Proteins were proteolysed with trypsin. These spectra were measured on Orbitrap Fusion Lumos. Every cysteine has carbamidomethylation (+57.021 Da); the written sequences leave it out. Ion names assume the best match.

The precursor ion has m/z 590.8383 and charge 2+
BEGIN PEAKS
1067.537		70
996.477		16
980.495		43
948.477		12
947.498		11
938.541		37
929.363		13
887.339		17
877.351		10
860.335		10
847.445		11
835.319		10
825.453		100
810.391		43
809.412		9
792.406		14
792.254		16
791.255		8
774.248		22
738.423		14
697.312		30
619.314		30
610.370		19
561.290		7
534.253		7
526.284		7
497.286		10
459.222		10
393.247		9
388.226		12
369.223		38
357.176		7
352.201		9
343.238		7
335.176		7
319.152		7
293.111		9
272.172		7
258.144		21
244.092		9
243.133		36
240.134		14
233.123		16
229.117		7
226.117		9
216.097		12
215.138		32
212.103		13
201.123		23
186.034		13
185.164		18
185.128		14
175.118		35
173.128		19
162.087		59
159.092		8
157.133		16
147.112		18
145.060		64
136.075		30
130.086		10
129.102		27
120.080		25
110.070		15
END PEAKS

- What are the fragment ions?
  y1 +R = 175.118, y2 +P = 272.172, y3 +P = 369.223, y4 +Q = 497.286, y5 +L = 610.370, y6 +Q = 738.423, y7 +S = 825.453, y8 +I = 938.541, b2 +LE = 243.133, y3-NH3 = 352.201, a2 = 215.138

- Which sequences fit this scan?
  1. LEISQLQPPR (0.99)